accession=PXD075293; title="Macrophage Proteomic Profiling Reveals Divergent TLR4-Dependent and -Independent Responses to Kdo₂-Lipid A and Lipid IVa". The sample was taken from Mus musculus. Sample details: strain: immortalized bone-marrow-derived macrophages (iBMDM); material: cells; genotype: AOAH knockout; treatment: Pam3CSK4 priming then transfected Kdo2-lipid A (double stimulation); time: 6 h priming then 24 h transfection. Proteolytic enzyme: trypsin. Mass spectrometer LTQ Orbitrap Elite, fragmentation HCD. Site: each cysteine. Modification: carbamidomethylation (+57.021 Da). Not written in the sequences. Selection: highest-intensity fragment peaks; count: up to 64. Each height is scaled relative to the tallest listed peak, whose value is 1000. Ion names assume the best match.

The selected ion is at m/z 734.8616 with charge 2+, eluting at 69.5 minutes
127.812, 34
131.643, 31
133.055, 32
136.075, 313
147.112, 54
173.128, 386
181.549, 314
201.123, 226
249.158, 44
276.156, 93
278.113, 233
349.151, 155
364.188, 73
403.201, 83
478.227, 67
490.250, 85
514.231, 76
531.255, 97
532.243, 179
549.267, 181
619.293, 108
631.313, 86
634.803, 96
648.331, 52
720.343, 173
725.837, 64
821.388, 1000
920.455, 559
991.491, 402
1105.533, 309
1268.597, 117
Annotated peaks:
| m/z | ion |
|---|---|
| 147.112 | y1 |
| 276.156 | y2 |
| 490.250 | y4 |
| 619.293 | y5 |
| 720.343 | y6 |
| 821.388 | y7 |
| 920.455 | y8 |
| 991.491 | y9 |
| 1105.533 | y10 |
| 1268.597 | y11 |
| 634.803 | y11++ |
| 201.123 | b2 |
| 364.188 | b3 |
| 478.227 | b4 |
| 549.267 | b5 |
| 648.331 | b6 |
| 531.255 | b5-H2O |
| 532.243 | b5-NH3 |
| 631.313 | b6-NH3 |
| 173.128 | a2 |
| 278.113 | internal-YN |
| 349.151 | internal-YNA |
| 136.075 | imm Y |
Peptide: SLYNAVTTEDVEK - 99%
Modified residues: none
Chemical formula: C63H101N15O25
Explained intensity: 88%
Cleavages seen: 10 of 12
Protein: Phosphoserine aminotransferase (Psat1, Q99K85)
Residues: 344-356
Protein's organism: Mus musculus
Measured neutral mass: 1467.709 Da
Termini: one end was not made by the enzyme